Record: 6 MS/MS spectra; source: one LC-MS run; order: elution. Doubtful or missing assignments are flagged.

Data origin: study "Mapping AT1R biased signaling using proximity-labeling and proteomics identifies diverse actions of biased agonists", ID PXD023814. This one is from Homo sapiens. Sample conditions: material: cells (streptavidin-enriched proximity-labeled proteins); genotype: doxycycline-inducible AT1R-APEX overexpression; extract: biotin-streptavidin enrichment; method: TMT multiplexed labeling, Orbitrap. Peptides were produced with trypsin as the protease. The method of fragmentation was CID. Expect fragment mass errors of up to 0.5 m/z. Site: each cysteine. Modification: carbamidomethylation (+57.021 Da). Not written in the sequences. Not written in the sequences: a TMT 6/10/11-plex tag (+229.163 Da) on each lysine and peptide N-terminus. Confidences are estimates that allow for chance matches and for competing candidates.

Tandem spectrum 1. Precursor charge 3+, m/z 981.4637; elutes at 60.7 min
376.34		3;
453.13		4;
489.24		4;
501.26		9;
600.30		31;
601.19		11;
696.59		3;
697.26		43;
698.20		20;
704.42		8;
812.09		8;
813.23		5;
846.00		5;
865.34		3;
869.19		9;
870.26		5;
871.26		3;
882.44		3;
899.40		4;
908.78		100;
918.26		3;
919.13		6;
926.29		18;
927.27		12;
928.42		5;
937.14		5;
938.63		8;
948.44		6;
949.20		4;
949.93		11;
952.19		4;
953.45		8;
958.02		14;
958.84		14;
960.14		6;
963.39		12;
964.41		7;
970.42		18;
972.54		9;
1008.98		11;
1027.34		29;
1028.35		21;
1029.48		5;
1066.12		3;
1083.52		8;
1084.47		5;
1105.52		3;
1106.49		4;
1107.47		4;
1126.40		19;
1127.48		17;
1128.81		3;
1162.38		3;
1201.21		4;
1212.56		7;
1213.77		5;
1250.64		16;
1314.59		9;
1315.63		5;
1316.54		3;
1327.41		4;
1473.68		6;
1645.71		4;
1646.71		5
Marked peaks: 453.13 = y(3) +YDR | 812.09 = y(6) +DPF | 869.19 = y(7) +G | 926.29 = y(8) +G | 1027.34 = y(9) +T | 1126.40 = y(10) +V | 865.34 = y(15)++ | 501.26 = b(3) +AAE | 600.30 = b(4) +V | 970.42 = b(8) | 1083.52 = b(9) +I | 1212.56 = b(10) +E | 908.78 = b(15)++ | 958.02 = b(16)++ +V | 1008.98 = b(17)++ +T | 953.45 = b(8)-NH3 | 899.40 = b(15)-H2O++ | 697.26 = y(5) or b(5) | 601.19 = b(4) 13C | 813.23 = y(6) 13C | 870.26 = y(7) 13C | 927.27 = y(8) 13C | 1028.35 = y(9) 13C | 1084.47 = b(9) 13C | 1127.48 = y(10) 13C
First choice: AAEVPSSVIEDCDNVVTGGDPFYDR as its M+1 isotope, 0.98
Calculated monoisotopic mass: 2940.3650 Da
Protein: Kinesin-like protein KIF1A (KIF1A, Q12756)
Protein's organism: Homo sapiens

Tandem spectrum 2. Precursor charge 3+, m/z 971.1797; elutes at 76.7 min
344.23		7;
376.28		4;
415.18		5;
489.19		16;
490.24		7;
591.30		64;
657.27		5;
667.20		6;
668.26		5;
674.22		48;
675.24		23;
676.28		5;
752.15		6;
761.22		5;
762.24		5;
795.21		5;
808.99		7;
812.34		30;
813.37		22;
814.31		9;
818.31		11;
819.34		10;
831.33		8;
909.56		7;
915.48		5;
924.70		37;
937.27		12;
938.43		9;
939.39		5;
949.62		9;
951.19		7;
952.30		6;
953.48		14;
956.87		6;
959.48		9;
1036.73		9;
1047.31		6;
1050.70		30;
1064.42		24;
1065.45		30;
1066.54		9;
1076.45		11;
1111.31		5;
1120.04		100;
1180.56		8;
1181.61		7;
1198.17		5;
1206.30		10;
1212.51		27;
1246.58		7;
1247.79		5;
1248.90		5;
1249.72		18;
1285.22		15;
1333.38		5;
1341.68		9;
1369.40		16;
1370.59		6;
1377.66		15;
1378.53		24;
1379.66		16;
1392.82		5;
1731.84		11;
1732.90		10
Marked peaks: 489.19 = y(5) | 812.34 = y(8) +PPE | 1180.56 = y(11) +IVR | 591.30 = y(11)++ | 924.70 = y(17)++ | 1076.45 = y(20)++ +GFV | 1120.04 = y(21)++ +S | 344.23 = b(1) +N | 415.18 = b(2) +A | 674.22 = b(5) +SGD | 818.31 = b(7) +SG | 1064.42 = b(9) +FV | 808.99 = b(14)++ | 1731.84 = b(15) +D | 1050.70 = b(18)++ +IVR | 1212.51 = b(21)++ +PPE | 1369.40 = b(25)++ | 915.48 = y(17)-H2O++ | 657.27 = b(5)-NH3 | 1246.58 = b(22)-H2O++ | 675.24 = b(5) 13C | 1181.61 = y(11) 13C | 1732.90 = b(15) 13C
First choice: NASGDSGFVPNN(deam)ILDIVRPPESGLGR, 0.40; else NASGDSGFVPN(deam)NILDIVRPPESGLGR, 0.20
The fragments leave the site open.

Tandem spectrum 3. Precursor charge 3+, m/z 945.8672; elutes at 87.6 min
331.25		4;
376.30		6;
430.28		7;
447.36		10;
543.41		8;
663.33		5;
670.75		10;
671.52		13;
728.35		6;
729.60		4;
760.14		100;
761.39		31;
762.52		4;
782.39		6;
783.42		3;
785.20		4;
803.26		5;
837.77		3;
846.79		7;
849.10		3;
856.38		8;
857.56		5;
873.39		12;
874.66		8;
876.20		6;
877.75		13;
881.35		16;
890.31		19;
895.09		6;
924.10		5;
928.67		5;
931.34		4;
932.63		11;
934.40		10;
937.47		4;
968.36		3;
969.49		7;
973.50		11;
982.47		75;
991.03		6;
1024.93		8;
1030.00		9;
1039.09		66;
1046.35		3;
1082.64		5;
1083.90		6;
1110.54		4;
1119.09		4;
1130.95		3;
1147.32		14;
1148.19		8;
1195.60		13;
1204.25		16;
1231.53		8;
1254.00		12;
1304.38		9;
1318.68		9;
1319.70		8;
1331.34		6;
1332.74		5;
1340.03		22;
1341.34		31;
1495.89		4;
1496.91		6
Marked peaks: 376.30 = y(1) +K | 447.36 = y(2) +A | 663.33 = y(4) +SE | 760.14 = y(5) +P | 873.39 = y(6) +L | 1231.53 = y(10) | 1318.68 = y(11) +S | 849.10 = y(14)++ +QLD(na) | 877.75 = y(15)++ +G | 934.40 = y(16)++ +L | 1147.32 = y(20)++ | 331.25 = b(1) +T | 543.41 = b(3) +VL | 969.49 = b(7) | 1082.64 = b(8) +L | 890.31 = b(15)++ | 982.47 = b(17)++ +LA | 937.47 = b(16)-H2O++ | 881.35 = b(15)-H2O++ or b(15)-NH3++ | 973.50 = b(17)-H2O++ or b(17)-NH3++ | 1030.00 = b(18)-H2O++ or b(18)-NH3++ | 1319.70 = y(11) 13C
First choice: TVLGQQILGQLDSSSLALPSEAK, carrying a sodium ion in place of a proton (+21.982 Da) at an undetermined site, 0.90
Protein: Plakophilin-2 (PKP2, Q99959)
Protein's organism: Homo sapiens

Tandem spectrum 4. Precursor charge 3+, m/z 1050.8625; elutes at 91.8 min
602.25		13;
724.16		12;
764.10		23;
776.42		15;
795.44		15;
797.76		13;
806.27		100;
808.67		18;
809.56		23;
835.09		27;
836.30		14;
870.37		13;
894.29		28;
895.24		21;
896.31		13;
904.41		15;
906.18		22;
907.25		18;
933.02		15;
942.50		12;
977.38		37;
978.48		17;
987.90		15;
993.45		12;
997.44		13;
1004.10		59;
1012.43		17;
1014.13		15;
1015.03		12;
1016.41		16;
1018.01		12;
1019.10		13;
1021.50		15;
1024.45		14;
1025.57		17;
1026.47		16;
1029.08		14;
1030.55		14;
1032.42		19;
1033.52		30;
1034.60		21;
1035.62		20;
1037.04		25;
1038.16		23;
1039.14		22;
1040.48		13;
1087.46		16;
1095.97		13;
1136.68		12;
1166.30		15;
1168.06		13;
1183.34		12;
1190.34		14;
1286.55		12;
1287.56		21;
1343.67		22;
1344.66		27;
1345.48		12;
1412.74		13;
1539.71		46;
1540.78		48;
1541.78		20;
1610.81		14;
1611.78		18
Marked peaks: 764.10 = y(7) | 835.09 = y(8) +A | 906.18 = y(9) +A | 977.38 = y(10) +A | 1286.55 = y(13) +PLV | 1343.67 = y(14) +G | 1610.81 = y(17) +PGL | 806.27 = y(17)++ | 724.16 = b(4) | 795.44 = b(5) +A | 894.29 = b(6) +V | 1183.34 = b(8) +CE | 1539.71 = b(11) +LDQ | 978.48 = y(10) 13C | 1540.78 = b(11) 13C
First choice: YMSLAVCELDQPGLGPLVAAACSDGAVR as its M+1 isotope, 0.70; else YMSLAVCELDQ(deam)PGLGPLVAAACSDGAVR, 0.20
A deamidated peptide is hard to tell from a heavier isotope of the unmodified one.
Protein: tRNA (34-2'-O)-methyltransferase regulator WDR6 (WDR6, Q9NNW5)
Protein's organism: Homo sapiens

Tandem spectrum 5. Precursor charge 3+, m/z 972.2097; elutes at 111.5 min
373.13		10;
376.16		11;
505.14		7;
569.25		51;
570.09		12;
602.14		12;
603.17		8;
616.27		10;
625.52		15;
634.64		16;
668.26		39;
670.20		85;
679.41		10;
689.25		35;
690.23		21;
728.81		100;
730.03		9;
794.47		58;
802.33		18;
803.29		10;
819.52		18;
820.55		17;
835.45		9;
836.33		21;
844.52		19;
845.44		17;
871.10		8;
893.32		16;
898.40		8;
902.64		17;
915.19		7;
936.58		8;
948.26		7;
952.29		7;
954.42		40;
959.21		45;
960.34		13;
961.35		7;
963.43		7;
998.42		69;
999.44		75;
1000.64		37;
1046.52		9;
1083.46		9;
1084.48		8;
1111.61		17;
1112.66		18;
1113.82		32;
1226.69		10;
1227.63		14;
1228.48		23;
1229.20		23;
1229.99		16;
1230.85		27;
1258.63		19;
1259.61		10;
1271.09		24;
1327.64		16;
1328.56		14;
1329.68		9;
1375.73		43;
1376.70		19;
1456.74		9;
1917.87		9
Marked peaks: -
First choice: no peptide assigned

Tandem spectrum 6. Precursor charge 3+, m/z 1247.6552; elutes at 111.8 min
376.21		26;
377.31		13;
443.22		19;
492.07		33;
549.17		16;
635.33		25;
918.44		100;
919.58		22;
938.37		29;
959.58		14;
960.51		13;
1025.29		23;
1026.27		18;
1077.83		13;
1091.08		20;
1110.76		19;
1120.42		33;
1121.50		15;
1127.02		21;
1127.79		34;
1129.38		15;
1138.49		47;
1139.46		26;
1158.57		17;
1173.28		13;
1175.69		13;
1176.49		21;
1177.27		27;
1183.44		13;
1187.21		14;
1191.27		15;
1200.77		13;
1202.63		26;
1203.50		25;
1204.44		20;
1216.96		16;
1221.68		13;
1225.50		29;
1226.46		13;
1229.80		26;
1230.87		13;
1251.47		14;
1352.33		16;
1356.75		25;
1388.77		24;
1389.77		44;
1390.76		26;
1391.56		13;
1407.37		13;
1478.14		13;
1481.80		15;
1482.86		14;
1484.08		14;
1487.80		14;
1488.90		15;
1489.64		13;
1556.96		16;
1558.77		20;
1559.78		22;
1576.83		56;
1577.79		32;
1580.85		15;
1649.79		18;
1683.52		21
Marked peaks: 376.21 = y(1) +K | 959.58 = y(6) | 1202.63 = y(9) +GAD | 1388.77 = y(11) +GE | 1487.80 = y(12) +V | 1558.77 = y(13) +A | 1129.38 = y(19)++ | 1187.21 = y(20)++ +D | 443.22 = b(2) +VN | 938.37 = b(7) | 1025.29 = b(8) +S | 1138.49 = b(9) +I | 1251.47 = b(10) +L | 1481.80 = b(12) +DD | 1580.85 = b(13) +V | 1091.08 = b(18)++ | 1127.02 = b(19)++ +A | 1176.49 = b(20)++ +V | 1120.42 = b(9)-H2O or y(19)-H2O++ | 1026.27 = b(8) 13C | 1139.46 = b(9) 13C | 1482.86 = b(12) 13C | 1488.90 = y(12) 13C | 1559.78 = y(13) 13C
First choice: VNPPGIMSILDDVCATMHAVGEGADQTLLQK as its M+2 isotope, 0.99
Calculated monoisotopic mass: 3737.9196 Da
Protein: Unconventional myosin-Ie (MYO1E, Q12965)
Protein's organism: Homo sapiens